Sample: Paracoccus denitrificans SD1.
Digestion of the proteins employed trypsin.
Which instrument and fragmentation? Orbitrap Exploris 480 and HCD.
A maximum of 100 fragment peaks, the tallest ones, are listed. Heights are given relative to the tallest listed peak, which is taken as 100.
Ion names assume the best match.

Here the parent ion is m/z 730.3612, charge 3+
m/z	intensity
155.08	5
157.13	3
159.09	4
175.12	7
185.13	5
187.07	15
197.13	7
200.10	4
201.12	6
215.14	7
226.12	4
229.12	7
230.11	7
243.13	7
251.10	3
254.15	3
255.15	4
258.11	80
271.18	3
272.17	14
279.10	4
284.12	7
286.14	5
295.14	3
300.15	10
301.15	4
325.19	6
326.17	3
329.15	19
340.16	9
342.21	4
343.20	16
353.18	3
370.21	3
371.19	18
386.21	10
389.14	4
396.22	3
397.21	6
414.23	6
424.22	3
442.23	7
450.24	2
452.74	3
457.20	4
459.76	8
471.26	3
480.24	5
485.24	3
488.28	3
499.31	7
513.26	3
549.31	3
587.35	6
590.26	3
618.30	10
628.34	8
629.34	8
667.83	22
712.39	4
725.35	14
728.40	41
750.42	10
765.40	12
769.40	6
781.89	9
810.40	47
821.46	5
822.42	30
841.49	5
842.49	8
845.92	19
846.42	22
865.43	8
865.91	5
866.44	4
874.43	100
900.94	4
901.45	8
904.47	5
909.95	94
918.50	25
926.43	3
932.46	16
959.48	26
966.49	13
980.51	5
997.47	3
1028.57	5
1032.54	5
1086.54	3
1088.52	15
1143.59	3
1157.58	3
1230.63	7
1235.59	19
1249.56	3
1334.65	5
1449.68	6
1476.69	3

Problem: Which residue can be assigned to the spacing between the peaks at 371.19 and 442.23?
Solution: With a residue mass of 71.04, alanine (A) matches the gap of 71.04.

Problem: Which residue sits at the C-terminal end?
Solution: Arginine (R).

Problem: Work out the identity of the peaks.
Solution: {"y1": 175.12, "y2": 272.17, "y3": 386.21, "y5": 628.34, "y6": 765.40, "y7": 822.42, "y8": 959.48, "y8 2+": 480.24, "y9": 1088.52, "y10": 1235.59, "y10 2+": 618.30, "y11": 1334.65, "y11 2+": 667.83, "y12": 1449.68, "y12 2+": 725.35, "y13 2+": 781.89, "y14 2+": 810.40, "y15 2+": 845.92, "y16 2+": 874.43, "y17 2+": 909.95, "y18 2+": 966.49, "b3": 258.11, "b4": 371.19, "b5": 442.23, "y2-NH3": 255.15, "y16-H2O 2+": 865.43, "y16-NH3 2+": 865.91, "y17-H2O 2+": 900.94, "b4-H2O": 353.18, "b5-H2O": 424.22, "a3": 230.11, "a4": 343.20, "a5": 414.23, "internal GE": 187.07, "internal AGA": 200.10, "internal LD-CO": 201.12, "internal EI-CO": 215.14, "internal LD": 229.12, "internal EI": 243.13, "internal GLD": 286.14, "internal GEI": 300.15, "internal INP": 325.19, "y15 2+ isotope": 846.42, "y17-H2O 2+ isotope": 901.45}

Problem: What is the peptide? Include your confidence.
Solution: {"AGEIAGAGLDVFEHGHEINPR": "99%"}
Probably co-isolated: IAAHGVYGYPGANPAYVEAIR, charge 3, m/z 730.38; its peaks: b2 185.13, b5 450.24, y4 488.28, b6 549.31, y5 587.35, y6 750.42, b8 769.40, y7 821.46, y8 918.50, b9 932.46, y9 1032.54, b11 1086.54, b12 1157.58